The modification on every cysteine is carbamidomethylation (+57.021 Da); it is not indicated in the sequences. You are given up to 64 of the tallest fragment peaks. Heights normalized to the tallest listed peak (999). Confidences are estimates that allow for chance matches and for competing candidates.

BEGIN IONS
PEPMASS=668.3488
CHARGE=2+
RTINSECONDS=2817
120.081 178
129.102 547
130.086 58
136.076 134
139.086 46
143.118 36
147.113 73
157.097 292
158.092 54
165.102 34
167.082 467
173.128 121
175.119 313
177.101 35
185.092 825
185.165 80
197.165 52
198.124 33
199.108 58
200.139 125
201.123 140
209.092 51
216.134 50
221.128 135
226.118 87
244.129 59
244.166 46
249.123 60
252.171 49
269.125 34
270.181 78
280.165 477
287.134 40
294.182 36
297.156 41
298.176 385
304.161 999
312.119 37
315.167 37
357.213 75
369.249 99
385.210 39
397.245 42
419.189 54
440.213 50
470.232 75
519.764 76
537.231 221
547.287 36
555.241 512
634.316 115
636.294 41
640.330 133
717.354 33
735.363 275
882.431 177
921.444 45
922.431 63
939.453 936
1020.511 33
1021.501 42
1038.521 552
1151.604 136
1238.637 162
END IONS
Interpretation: PSIVGFTSKDER
ID confidence: 0.99
Chemical formula: C58H94N16O20
Theoretical neutral mass: 1334.6830 Da
Matched intensity: 74%
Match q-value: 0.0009
Species: Treponema denticola
Observed mass: 1334.683 Da
Cleavage: one end was not made by the enzyme
Residues the ladder does not order: none
Annotation: 120.081 -> immonium F, 157.097 -> a2, 158.092 -> y1-17, 167.082 -> b2-18, 173.128 -> internal SI-28, 175.119 -> y1, 185.092 -> b2, 198.124 -> internal SK-18, 201.123 -> internal SI, 216.134 -> internal SK, 221.128 -> internal FT-28, 244.129 -> internal KD, 249.123 -> internal FT, 270.181 -> a3, 280.165 -> b3-18, 287.134 -> y2-17, 298.176 -> b3, 304.161 -> y2, 357.213 -> internal SIVG, 369.249 -> a4, 397.245 -> b4, 419.189 -> y3, 470.232 -> y8^2+, 519.764 -> y9^2+, 547.287 -> y4, 634.316 -> y5, 717.354 -> y6-18, 735.363 -> y6, 882.431 -> y7, 921.444 -> y8-18, 922.431 -> y8-17, 939.453 -> y8, 1020.511 -> y9-18, 1021.501 -> y9-17, 1038.521 -> y9, 1151.604 -> y10, 1238.637 -> y11

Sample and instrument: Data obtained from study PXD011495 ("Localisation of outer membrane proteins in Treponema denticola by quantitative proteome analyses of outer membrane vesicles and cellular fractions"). The sample analysed here came from Treponema denticola ATCC 35405. The sample: strain: ATCC 35405. Digest: trypsin. Mass spectrometer used: Q Exactive.